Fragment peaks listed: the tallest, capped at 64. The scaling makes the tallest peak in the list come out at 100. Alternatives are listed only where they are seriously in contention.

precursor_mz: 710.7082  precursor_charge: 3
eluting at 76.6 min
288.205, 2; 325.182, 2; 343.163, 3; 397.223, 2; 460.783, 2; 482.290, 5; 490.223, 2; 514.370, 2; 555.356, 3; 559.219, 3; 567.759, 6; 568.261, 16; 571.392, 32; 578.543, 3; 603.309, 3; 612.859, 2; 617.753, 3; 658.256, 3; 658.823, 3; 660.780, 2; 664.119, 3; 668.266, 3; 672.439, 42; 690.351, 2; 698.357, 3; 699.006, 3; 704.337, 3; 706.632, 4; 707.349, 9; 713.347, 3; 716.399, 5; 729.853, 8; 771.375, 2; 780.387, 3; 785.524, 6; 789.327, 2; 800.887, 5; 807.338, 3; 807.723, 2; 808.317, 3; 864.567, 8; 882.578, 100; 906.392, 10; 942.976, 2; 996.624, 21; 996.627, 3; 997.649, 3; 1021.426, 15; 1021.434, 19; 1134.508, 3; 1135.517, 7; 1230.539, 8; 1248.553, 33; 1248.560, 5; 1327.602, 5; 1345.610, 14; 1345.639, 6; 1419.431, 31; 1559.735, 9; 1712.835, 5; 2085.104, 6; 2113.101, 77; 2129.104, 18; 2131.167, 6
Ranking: {"EYHETFVDINPLTGIILR": 0.99}
Modified residues: none
Monoisotopic mass: 2129.1157 Da
Bonds covered: 11 of 17
Protein: SCARB2 protein (SCARB2, A6QQP4)
Residues: 361-378
Organism: Bos taurus
Order not shown by the fragments: E1-E4, T5-F6, L17-R18
Matched peaks:
- 288.205: y2
- 343.163: int. DIN
- 514.370: y4
- 555.356: y10++
- 559.219: b4
- 567.759: b9++
- 571.392: y5
- 672.439: y6
- 729.853: b12++
- 771.375: b13-H2O++
- 785.524: y7
- 789.327: b6-H2O
- 807.338: b6
- 864.567: y8-H2O
- 882.578: y8
- 906.392: b7
- 996.624: y9
- 1021.426: b8
- 1134.508: b9
- 1230.539: b10-H2O
- 1248.553: b10
- 1327.602: b11-H2O
- 1345.610: b11
- 1559.735: b13
- 1712.835: b15-NH3

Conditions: Origin (species): Bos taurus. The sample: material: feces; setting: rewilded free-ranging herd, forest and coastal foraging; extract: microbial cell protein, in-gel tryptic digest. Peptides were generated by digestion with trypsin. Which instrument? timsTOF Pro.